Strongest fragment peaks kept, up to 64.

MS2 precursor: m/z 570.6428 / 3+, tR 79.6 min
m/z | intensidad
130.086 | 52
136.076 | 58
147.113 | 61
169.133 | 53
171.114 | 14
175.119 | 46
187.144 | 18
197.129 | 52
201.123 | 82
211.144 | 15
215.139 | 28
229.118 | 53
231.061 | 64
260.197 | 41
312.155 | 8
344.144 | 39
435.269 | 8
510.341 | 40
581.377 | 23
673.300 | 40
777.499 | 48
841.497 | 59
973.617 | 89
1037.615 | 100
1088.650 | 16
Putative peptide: IN[Deamidated]DLTDPVM[Oxidation]LAHLLK
Est. probability: 95%
Elemental formula: C76H128N18O24S
Theoretical neutral mass: 1708.9070 Da
Precursor error: -0.2 ppm
Observed mass: 1708.907 Da
Stretches of unproven order: I1-N2, L4-D6, P7-V8, M9-L10
Fragment annotation:
* 147.113 = y1
* 260.197 = y2
* 187.144 = y3^2
* 510.341 = y4
* 581.377 = y5
* 841.497 = y7
* 1037.615 = y9
* 229.118 = b2
* 344.144 = b3
* 673.300 = b6
* 130.086 = y1-NH3
* 777.499 = y7-CH4SO
* 973.617 = y9-CH4SO
* 1088.650 = y10-CH4SO
* 201.123 = a2
* 169.133 = int. PV-CO
* 197.129 = int. PV
* 215.139 = int. LT
* 231.061 = int. N[Deamidated]D
* 312.155 = int. DPV
* 435.269 = int. LAHL

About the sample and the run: The peptides come from proteins digested with trypsin. Acquired on Q Exactive.